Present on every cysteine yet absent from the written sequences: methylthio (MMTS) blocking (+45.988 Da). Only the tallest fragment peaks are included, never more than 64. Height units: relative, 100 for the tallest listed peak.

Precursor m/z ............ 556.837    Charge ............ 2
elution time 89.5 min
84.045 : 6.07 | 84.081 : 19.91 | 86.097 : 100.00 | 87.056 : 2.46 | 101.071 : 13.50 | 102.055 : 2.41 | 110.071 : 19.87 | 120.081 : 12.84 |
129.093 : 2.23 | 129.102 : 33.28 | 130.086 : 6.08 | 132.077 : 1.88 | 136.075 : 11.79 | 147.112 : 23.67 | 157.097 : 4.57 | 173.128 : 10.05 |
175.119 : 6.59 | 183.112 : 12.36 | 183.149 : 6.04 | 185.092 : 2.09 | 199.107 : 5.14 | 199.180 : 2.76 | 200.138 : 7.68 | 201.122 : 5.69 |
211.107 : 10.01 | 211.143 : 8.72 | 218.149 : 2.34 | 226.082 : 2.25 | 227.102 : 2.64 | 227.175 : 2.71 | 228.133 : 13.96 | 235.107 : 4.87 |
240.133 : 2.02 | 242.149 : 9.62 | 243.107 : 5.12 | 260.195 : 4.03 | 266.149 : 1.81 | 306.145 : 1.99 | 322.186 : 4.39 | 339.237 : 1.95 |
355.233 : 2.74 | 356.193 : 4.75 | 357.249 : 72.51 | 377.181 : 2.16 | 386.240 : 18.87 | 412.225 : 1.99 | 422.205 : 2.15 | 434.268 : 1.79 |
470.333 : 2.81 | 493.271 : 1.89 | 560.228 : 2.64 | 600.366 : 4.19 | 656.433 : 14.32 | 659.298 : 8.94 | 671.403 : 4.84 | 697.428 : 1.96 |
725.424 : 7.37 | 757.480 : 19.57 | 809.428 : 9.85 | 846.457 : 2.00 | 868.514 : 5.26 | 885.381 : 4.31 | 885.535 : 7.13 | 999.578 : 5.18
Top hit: LNQTVSIPLK
Confidence: secure
Bonds covered: 8 of 9; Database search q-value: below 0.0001; From protein: Fe-S cluster assembly protein DRE2 (DRE2, P36152); Protein positions: 125-134; Organism: Saccharomyces cerevisiae
Interpreted peaks:
* 147.112 = y1 +K
* 260.195 = y2 +L
* 357.249 = y3 +P
* 470.333 = y4 +I
* 656.433 = y6 +VS
* 757.480 = y7 +T
* 885.535 = y8 +Q
* 999.578 = y9 +N
* 228.133 = b2 +LN
* 356.193 = b3 +Q
* 129.102 = y1-H2O
* 130.086 = y1-NH3
* 339.237 = y3-H2O
* 868.514 = y8-NH3
* 434.268 = y8-H2O++
* 211.107 = b2-NH3
* 200.138 = a2
* 173.128 = TV-CO internal
* 183.112 = TV-H2O internal
* 183.149 = IP-CO internal
* 201.122 = TV internal
* 211.143 = IP internal
* 243.107 = NQ internal
* 84.045 = immonium Q-NH3
* 84.081 = immonium K-NH3
* 86.097 = immonium L/I
* 87.056 = immonium N
* 101.071 = immonium Q

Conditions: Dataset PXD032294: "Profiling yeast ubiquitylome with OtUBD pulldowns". The specimen is from Saccharomyces cerevisiae. The study tests an affinity resin built from a high-affinity ubiquitin-binding domain (OtUBD) for enriching ubiquitylated proteins from budding yeast lysates. One experiment compares OtUBD resin with a control resin under native and denaturing lysis. A second compares OtUBD-enriched ubiquitylomes of wild-type yeast with E3 ligase deletion strains (bre1Δ, pib1Δ) by label-free quantitation. Recorded for this sample: material: whole cell lysate, affinity pulldown eluate; medium: YPD; time: mid-exponential phase. Protease used: trypsin. Which instrument? Q Exactive.